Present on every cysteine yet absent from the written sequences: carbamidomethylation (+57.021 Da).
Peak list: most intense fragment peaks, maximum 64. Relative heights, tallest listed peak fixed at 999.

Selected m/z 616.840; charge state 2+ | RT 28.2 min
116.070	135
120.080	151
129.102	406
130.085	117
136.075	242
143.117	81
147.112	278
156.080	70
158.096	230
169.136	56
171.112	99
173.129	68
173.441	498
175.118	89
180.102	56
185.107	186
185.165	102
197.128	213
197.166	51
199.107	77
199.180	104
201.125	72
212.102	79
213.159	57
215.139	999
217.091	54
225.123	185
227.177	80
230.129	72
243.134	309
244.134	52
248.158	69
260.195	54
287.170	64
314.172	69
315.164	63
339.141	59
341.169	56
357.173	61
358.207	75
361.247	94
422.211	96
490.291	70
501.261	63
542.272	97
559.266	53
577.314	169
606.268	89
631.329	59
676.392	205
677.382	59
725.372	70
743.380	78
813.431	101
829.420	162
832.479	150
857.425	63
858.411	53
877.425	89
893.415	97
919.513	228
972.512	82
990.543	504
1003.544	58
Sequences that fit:
1) [Acetyl]-TVASGVVSEITK, probability 80%
Precursor neutral mass: 1231.665 Da
Explained peaks: 147.112: y1; 248.158: y2; 361.247: y3; 490.291: y4; 577.314: y5; 676.392: y6; 832.479: y8; 919.513: y9; 990.543: y10; 243.134: b2; 314.172: b3; 743.380: b8; 129.102: y1-H2O; 130.085: y1-NH3; 225.123: b2-H2O; 725.372: b8-H2O; 116.070: a1; 215.139: a2; 143.117: int VA-CO; 171.112: int VA

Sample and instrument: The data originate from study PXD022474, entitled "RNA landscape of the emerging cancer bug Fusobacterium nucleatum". The sample derives from Fusobacterium nucleatum subsp. nucleatum ATCC 23726. Sample conditions: strain: ATCC 23726. The digest was prepared with trypsin. Peptides were fragmented with HCD and the spectra were recorded on Orbitrap Fusion.